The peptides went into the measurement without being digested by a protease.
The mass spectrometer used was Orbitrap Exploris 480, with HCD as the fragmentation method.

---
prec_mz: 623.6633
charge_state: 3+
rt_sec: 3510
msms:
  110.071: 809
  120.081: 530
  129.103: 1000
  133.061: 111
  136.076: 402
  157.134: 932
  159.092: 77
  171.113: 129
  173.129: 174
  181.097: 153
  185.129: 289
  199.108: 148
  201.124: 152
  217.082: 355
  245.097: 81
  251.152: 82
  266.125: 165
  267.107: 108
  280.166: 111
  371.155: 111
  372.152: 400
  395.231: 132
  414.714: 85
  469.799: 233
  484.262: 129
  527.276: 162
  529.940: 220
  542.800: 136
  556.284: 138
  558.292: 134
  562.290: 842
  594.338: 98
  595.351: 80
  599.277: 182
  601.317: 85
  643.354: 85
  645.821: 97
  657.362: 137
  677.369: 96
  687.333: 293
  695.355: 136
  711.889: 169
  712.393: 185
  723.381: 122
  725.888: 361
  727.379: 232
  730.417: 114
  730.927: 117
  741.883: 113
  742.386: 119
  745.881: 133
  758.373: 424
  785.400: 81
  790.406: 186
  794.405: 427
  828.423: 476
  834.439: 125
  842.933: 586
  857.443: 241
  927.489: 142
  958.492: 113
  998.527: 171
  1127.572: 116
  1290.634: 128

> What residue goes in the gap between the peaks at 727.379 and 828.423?
The peaks are 101.044 apart, matching threonine (T) with residue mass 101.048.

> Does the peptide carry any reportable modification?
The answer is no.

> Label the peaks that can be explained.
372.152 = y3 +HES, 599.277 = y5 +NI, 727.379 = y6 +K, 828.423 = y7 +T, 414.714 = y7²⁺, 927.489 = y8 +V, 998.527 = y9 +A, 1127.572 = y10 +E, 1290.634 = y11 +Y, 645.821 = y11²⁺, 695.355 = y12²⁺ +V, 745.881 = y13²⁺ +T, 794.405 = y14²⁺ +P, 529.940 = y14³⁺, 842.933 = y15²⁺ +P, 562.290 = y15³⁺, 185.129 = b2 +AL, 217.082 = y2-H2O, 785.400 = y14-H2O²⁺, 157.134 = a2, 171.113 = internal AV, 173.129 = internal TV-CO, 181.097 = internal PT-H2O, 199.108 = internal PT, 201.124 = internal TV, 251.152 = internal IH, 267.107 = internal HE, 395.231 = internal PPTV, 558.292 = internal PPTVY, 687.333 = internal PPTVYE, 110.071 = immonium H, 136.076 = immonium Y

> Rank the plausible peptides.
ALPPTVYEAVTKNIHES [very strong, 99%]